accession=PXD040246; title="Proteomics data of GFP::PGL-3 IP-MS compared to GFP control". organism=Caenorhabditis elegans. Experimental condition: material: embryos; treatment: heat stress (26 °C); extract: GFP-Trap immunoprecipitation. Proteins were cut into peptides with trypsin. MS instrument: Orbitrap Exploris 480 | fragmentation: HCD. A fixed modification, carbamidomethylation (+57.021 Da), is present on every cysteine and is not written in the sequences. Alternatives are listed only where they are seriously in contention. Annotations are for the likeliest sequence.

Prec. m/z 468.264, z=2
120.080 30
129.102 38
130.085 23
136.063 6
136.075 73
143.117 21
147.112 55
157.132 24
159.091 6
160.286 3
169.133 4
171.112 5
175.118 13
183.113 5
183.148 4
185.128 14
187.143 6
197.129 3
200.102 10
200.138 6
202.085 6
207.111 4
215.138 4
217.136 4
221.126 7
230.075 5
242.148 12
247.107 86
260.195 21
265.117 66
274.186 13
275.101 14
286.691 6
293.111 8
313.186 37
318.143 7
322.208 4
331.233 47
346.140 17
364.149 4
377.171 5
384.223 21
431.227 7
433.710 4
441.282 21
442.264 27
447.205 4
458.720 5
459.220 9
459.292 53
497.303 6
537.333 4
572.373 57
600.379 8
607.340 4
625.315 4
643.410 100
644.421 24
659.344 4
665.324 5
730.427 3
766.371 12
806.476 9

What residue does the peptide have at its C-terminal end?
Lysine (K).

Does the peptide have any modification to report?
None.

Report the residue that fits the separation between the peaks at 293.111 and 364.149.
Gap of 71.038 observed, consistent with residue mass 71.037 for alanine (A).

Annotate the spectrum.
147.112 [y1 +K], 260.195 [y2 +L], 331.233 [y3 +A], 459.292 [y4 +Q], 572.373 [y5 +L], 286.691 [y5 2+], 643.410 [y6 +A], 322.208 [y6 2+], 806.476 [y7 +Y], 293.111 [b2 +EY], 364.149 [b3 +A], 129.102 [y1-H2O], 130.085 [y1-NH3], 441.282 [y4-H2O], 442.264 [y4-NH3], 275.101 [b2-H2O], 346.140 [b3-H2O], 459.220 [b4-H2O], 265.117 [a2], 157.132 [internal-AL-CO], 185.128 [internal-AL], 200.102 [internal-QA], 242.148 [internal-LQ], 313.186 [internal-ALQ], 384.223 [internal-ALQA], 136.075 [Imm-Y]

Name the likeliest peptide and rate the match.
EYALQALK
Confidence: 0.99

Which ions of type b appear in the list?
b2 and b3.

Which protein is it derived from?
Probable ATP-dependent RNA helicase DDX23 (ddx-23, Q95QN2), residues 613 to 620.

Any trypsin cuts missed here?
Missed cleavages: none.

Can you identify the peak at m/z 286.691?
The signal at m/z 286.691 corresponds to y5 2+, namely the last 5 residues (LQALK), charge 2+.